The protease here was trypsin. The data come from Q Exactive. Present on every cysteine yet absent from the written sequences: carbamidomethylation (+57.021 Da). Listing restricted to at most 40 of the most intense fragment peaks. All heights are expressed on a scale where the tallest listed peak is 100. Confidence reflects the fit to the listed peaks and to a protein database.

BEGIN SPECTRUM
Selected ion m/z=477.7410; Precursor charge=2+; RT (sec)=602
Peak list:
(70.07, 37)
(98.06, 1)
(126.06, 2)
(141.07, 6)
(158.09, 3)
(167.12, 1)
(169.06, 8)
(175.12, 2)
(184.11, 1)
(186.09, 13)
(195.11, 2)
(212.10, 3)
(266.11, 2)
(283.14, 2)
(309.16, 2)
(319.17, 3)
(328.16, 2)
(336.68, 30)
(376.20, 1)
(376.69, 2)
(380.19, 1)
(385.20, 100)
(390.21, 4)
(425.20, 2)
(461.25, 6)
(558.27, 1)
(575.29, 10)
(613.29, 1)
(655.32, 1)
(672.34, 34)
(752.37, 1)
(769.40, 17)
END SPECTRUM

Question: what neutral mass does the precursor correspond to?
The expression (m/z − 1.00728) × 2 evaluates to 953.467 Da.

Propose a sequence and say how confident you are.
1. ANPPNAAGSR - 0.99

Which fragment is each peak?
* 175.12 = y1
* 319.17 = y3
* 390.21 = y4
* 461.25 = y5
* 575.29 = y6
* 672.34 = y7
* 336.68 = y7(2+)
* 769.40 = y8
* 385.20 = y8(2+)
* 186.09 = b2
* 283.14 = b3
* 380.19 = b4
* 558.27 = y6-NH3
* 655.32 = y7-NH3
* 328.16 = y7-NH3(2+)
* 752.37 = y8-NH3
* 376.20 = y8-H2O(2+)
* 376.69 = y8-NH3(2+)
* 169.06 = b2-NH3
* 266.11 = b3-NH3
* 158.09 = a2
* 167.12 = internal PP-CO
* 184.11 = internal NP-CO
* 195.11 = internal PP
* 212.10 = internal NP
* 309.16 = internal NPP
* 70.07 = immonium P

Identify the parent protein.
Mitogen-activated protein kinase (pmk1, Q8X1A2, Gibberella zeae), residues 4 to 13 (other genes whose proteins hold it: 1).

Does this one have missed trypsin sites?
It has none.

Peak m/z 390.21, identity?
For m/z 390.21, the assignment is y4: the last 4 residues (AGSR), charge 1+.

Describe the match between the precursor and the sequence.
Theory gives m/z 477.7412; the error is then -0.5 ppm.